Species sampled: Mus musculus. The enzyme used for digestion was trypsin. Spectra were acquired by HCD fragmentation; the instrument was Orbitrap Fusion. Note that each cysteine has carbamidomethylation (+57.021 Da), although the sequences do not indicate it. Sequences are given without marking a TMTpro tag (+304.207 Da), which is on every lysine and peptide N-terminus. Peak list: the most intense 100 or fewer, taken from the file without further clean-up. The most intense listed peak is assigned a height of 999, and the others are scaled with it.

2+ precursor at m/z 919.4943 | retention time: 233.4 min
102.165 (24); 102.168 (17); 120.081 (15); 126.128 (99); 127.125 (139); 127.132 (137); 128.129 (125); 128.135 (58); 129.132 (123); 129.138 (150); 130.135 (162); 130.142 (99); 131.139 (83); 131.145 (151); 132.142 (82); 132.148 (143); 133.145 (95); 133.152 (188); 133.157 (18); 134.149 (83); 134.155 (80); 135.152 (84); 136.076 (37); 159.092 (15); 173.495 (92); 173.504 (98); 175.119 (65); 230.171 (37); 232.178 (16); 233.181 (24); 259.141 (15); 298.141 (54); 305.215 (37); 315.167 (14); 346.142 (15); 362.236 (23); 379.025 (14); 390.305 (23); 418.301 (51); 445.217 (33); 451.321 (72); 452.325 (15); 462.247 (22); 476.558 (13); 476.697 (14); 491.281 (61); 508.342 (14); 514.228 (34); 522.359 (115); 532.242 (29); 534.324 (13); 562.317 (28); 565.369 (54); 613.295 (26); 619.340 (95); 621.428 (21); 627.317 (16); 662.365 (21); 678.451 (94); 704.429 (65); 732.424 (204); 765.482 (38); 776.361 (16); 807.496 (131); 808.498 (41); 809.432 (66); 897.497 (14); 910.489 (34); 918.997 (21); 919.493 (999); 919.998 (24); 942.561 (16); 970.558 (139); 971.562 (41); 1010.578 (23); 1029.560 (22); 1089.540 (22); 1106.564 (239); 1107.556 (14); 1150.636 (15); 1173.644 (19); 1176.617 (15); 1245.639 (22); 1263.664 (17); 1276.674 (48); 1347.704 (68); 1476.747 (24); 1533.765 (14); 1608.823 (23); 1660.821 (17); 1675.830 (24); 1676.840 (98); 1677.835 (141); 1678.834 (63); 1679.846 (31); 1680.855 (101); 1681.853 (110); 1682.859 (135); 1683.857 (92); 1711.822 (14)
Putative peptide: GEAGIPAEFSIWTR
Conf.: secure
Modified residues: only the fixed ones | Formula: C78[13C]7H129N19[15N]2O24 | Theoretical neutral mass: 1836.9695 Da | Precursor mass error: +2.5 ppm | Bond coverage: 10 of 13 | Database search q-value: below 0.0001 | Source protein: Filamin-B (Flnb, Q80X90) | Residues: 2206-2219 | Residues the ladder does not order: P6-E8, W12-T13
Marked peaks: 175.119 [y1+], 462.247 [y3+], 662.365 [y5+], 809.432 [y6+], 1106.564 [y9+], 1276.674 [y11+], 1347.704 [y12+], 1476.747 [y13+], 362.236 [b1+], 491.281 [b2+], 562.317 [b3+], 619.340 [b4+], 732.424 [b5+], 1029.560 [b8+], 1176.617 [b9+], 1263.664 [b10+], 259.141 [y2-NH3+], 445.217 [y3-NH3+], 1089.540 [y9-NH3+], 1245.639 [b10-H2O+], 534.324 [a3+], 704.429 [a5+], 910.489 [precursor-H2O++], 919.493 [precursor++], 298.141 [int. PAE], 532.242 [int. PAEFS], 120.081 [F immonium], 159.092 [W immonium], 305.215 [tag ion], 126.128 [tag reporter], 127.125 [tag reporter], 127.132 [tag reporter], 128.129 [tag reporter], 128.135 [tag reporter], 129.132 [tag reporter], 129.138 [tag reporter], 130.135 [tag reporter], 130.142 [tag reporter], 131.139 [tag reporter], 131.145 [tag reporter], 132.142 [tag reporter], 132.148 [tag reporter], 133.145 [tag reporter], 133.152 [tag reporter], 133.157 [tag reporter], 134.149 [tag reporter], 134.155 [tag reporter], 135.152 [tag reporter], 919.998 [precursor++ isotope]